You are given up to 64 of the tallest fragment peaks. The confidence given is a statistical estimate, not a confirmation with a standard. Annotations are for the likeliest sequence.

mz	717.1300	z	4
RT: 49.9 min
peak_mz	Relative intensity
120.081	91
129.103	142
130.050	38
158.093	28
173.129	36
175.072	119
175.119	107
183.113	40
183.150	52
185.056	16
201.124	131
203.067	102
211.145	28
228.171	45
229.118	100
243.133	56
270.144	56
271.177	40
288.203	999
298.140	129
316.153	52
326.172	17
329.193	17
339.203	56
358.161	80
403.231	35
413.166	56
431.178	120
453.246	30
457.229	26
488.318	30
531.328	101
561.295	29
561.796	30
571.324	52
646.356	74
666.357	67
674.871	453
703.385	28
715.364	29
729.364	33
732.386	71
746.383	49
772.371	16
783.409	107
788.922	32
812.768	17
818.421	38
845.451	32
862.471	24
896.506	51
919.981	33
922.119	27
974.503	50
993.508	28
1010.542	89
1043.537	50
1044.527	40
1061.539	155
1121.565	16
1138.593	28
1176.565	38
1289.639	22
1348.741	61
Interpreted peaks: immonium F = 120.081; y(1)-NH3 = 158.093; internal SL-CO = 173.129; a(2) = 175.072; y(1) = 175.119; internal SL-H2O = 183.113; internal PL-CO = 183.150; b(2)-H2O = 185.056; internal SL = 201.124; b(2) = 203.067; internal PL = 211.145; internal VK = 228.171; internal LD = 229.118; internal IE = 243.133; y(2)-NH3 = 271.177; y(2) = 288.203; b(3)-H2O = 298.140; b(3) = 316.153; internal IDP = 326.172; internal PLQ = 339.203; internal DIE = 358.161; y(3) = 403.231; b(4)-H2O = 413.166; b(4) = 431.178; internal PLQN = 453.246; internal DIEV = 457.229; y(4) = 531.328; y(9)-NH3^2+ = 561.295; y(9)-NH3^2+ M+1 = 561.796; y(5) = 646.356; y(11)-NH3^2+ = 666.357; y(11)^2+ = 674.871; internal PLQNLH = 703.385; y(12)^2+ = 732.386; b(7) = 772.371; y(6) = 783.409; y(13)^2+ = 788.922; y(14)^2+ = 862.471; y(7) = 896.506; y(16)-H2O^2+ = 974.503; y(8)-NH3 = 993.508; y(8) = 1010.542; y(9)-NH3 = 1121.565; y(9) = 1138.593; b(11) = 1289.639; y(11) = 1348.741
Putative peptide: DSLDIEVKQNFIDPLQNLHDKDLR 90%
Mass error: +8.4 ppm
Share of listed intensity explained: 82%
From protein: Endophilin-A1 (SH3GL2, Q99962)
Position in protein: 129-152
Organism: Homo sapiens
Neutral mass: 2864.491 Da

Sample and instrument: The material is from Homo sapiens. Protein digestion was performed with trypsin. Dissociation method: HCD.